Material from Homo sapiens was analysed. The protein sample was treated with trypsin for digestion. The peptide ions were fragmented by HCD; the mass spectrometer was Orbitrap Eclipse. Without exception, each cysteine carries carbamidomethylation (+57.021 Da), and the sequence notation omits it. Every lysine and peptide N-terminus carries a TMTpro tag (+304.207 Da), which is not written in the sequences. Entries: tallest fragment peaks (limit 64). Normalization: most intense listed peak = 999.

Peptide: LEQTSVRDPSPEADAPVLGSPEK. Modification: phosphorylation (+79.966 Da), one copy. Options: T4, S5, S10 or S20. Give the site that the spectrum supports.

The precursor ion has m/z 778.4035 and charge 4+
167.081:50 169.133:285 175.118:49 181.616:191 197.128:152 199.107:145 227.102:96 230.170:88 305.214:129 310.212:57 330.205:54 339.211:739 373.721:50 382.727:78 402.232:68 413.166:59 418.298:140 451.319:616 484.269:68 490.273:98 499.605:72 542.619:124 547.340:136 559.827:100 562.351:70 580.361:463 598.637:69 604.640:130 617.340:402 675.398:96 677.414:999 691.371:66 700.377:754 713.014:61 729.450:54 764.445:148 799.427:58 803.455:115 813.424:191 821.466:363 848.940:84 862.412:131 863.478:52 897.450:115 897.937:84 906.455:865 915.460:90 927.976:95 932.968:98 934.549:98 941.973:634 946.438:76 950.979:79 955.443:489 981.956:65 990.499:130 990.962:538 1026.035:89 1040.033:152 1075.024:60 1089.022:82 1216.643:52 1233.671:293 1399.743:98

Supporting ion data: b7++ at 559.827, b8++ at 617.340 and b8 at 1233.671. Fit: S10, not S5. S10 accounts for b7++ at 559.827, b8++ at 617.340 and b8 at 1233.671, which T4 cannot do. y5 at 821.466, b14++ at 955.443 and b15++ at 990.962 will fit S10 but will not fit S20. Site = S10; peptide = LEQTSVRDPS(ph)PEADAPVLGSPEK.

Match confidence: secure
Ion assignments:
y1	451.319
y2	580.361
y3	677.414
y3++	339.211
y4	764.445
y4++	382.727
y5	821.466
y6	934.549
y17++	1075.024
b1	418.298
b2	547.340
b3	675.398
b5	863.478
b7++	559.827
b8	1233.671
b8++	617.340
b12++	862.412
b13++	897.937
b14++	955.443
b15++	990.962
b17++	1089.022
y2-H2O	562.351
y3-H2O++	330.205
y4-H2O++	373.721
y5-H2O	803.455
y5-H2O++	402.232
y17-H3PO4++	1026.035
b8-NH3	1216.643
b10-H3PO4	1399.743
b10-H3PO4++	700.377
b12-H3PO4++	813.424
b13-H3PO4++	848.940
b14-H3PO4++	906.455
b14-H2O++	946.438
b15-H3PO4++	941.973
b15-H2O++	981.956
b16-H3PO4++	990.499
b17-H3PO4++	1040.033
int(PV-CO)	169.133
int(PV)	197.128
int(PE-CO)	199.107
int(PE)	227.102
int(PVL)	310.212
int(PEAD)	413.166
whole tag	305.214